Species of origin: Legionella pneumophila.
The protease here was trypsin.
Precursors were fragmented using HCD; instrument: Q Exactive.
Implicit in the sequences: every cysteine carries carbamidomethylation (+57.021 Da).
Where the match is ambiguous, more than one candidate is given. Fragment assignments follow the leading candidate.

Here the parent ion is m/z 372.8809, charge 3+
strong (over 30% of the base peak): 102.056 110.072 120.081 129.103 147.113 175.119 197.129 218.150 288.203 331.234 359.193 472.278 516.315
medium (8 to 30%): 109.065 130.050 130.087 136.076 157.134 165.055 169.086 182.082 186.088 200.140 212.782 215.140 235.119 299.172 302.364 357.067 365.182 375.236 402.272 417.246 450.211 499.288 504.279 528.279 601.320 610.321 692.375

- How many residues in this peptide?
  Peptide length = 10 residues.

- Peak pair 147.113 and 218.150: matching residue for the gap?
  Observed difference: 71.037. Matching residue: alanine (A). Residue mass: 71.037.

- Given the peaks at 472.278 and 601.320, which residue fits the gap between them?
  Observed difference: 129.042. Matching residue: glutamate (E). Residue mass: 129.043.

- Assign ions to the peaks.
  imm E 102.056 | y(1)-H2O 129.103 | y(1)-NH3 130.087 | y(1) 147.113 | y(2)-H2O 200.140 | y(2) 218.150 | NAI internal 299.172 | y(3) 331.234 | b(3) 359.193 | y(4) 402.272 | b(4) 472.278 | y(5)-NH3 499.288 | y(5) 516.315 | b(5) 601.320

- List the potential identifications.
  KTEIENAIAK 0.99

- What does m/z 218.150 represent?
  The signal at m/z 218.150 corresponds to y(2), namely the last 2 residues (AK), charge 1+.

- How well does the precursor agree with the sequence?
  The expected m/z is 372.8802, making the error +2.0 ppm.

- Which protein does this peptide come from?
  Dot/Icm T4SS effector RavY (ravY, A0AAN5PEV5), residues 22 to 31.

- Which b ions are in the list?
  b3, b4 and b5.